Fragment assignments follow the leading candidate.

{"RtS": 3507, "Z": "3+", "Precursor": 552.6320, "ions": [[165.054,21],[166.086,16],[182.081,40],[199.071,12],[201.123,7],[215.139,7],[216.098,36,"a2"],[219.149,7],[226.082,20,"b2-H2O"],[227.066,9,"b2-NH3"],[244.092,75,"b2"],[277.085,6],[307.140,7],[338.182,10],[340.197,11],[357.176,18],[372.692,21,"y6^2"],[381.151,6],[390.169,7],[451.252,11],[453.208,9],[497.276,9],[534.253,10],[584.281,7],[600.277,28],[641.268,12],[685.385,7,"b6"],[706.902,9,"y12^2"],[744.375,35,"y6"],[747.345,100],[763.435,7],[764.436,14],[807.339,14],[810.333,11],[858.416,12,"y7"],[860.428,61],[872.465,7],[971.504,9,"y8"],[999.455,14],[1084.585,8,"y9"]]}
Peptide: DQSLKILNPEEIEK (highly likely)
Modifications: none
Chemical formula: C72H122N18O26
Taxon: Homo sapiens
Precursor neutral mass: 1654.874 Da
Stretches of unproven order: D1-Q2, S3-K5, P9-K14

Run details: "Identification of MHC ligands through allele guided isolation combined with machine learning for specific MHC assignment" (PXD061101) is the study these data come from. Taxonomy: Homo sapiens. W6/32 immunoprecipitation of MHC class I from CHAPS lysates, TFA elution, split onto C18 Sep-Pak with 5/20/35/50% ACN or sequential elution, C18 desalting; nanoLC (EASY-nLC 1200, C18-AQ, 44 min) on Orbitrap Exploris 480 / Q Exactive, DDA. Conditions of this sample: strain: LP-1; material: cell line MHC class I immunopeptides; extract: sequential acetonitrile elution (mix). Data were acquired on peptides that had not been treated with a protease. Fragmentation was done with HCD.